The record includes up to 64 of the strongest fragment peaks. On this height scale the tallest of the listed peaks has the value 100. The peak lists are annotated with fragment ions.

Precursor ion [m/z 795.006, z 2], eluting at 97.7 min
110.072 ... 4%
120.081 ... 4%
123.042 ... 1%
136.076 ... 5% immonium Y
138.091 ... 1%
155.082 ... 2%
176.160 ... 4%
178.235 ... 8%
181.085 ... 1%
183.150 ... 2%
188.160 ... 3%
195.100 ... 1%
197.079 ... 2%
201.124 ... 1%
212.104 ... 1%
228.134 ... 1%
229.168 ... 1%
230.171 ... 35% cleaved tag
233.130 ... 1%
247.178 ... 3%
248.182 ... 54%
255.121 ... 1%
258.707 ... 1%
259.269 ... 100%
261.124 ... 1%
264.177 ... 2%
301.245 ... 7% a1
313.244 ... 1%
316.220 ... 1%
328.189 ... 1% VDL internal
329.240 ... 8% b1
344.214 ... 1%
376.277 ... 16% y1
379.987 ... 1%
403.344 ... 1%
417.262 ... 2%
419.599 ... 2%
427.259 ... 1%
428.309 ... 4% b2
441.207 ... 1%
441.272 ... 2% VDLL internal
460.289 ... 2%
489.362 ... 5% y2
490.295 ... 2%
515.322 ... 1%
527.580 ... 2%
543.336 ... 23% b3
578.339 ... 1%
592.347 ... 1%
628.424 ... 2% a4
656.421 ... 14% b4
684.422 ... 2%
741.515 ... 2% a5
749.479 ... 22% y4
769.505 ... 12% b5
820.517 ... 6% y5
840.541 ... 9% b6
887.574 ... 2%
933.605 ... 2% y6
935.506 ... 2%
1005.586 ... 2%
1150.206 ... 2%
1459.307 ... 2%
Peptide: [TMT6plex]-VVDLLAPYIK[TMT6plex]
Confidence in the match: 0.99
Other possibilities: n/a
PTMs: a TMT 6/10/11-plex tag on the N-terminus and a TMT 6/10/11-plex tag on K10; Explained intensity: 43%; Cleavages seen: 8 of 9; From protein: ATP synthase subunit beta (atpD, P37809); Location: 141-150; Taxon: Bacillus subtilis; Residues whose order the peaks leave open: P7-Y8

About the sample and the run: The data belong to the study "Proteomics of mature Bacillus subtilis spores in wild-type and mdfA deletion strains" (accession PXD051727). Derived from Bacillus subtilis PY79. Conditions of this sample: strain: PY79; material: mature spores; extract: high pH reversed-phase peptide fraction; fraction: 8. The protease here was trypsin. Analysis was carried out on Orbitrap Fusion.